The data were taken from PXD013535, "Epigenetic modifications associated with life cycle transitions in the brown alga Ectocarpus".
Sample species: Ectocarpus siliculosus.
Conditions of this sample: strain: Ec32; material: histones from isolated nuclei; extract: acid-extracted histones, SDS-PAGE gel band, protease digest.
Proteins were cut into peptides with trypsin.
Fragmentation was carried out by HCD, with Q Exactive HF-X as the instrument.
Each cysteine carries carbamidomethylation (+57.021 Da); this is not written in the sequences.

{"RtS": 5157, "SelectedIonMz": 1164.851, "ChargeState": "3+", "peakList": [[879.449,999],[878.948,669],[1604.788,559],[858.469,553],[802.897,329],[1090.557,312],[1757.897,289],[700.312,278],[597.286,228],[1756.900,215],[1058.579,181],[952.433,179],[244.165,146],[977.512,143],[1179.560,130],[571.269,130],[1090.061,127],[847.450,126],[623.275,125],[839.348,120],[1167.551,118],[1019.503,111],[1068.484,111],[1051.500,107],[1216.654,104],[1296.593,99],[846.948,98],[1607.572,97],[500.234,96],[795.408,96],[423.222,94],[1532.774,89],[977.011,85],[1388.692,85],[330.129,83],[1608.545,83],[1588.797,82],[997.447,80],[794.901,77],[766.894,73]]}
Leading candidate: VDADEDGM(ox)GGAEGEEEPAIPGATVQVLTDGDFER (low)
Matched peaks: y5 = 623.275 | y15(2+) = 802.897 | y7 = 839.348 | y8 = 952.433 | y9 = 1051.500 | y10 = 1179.560 | y15 = 1604.788 | b16 = 1607.572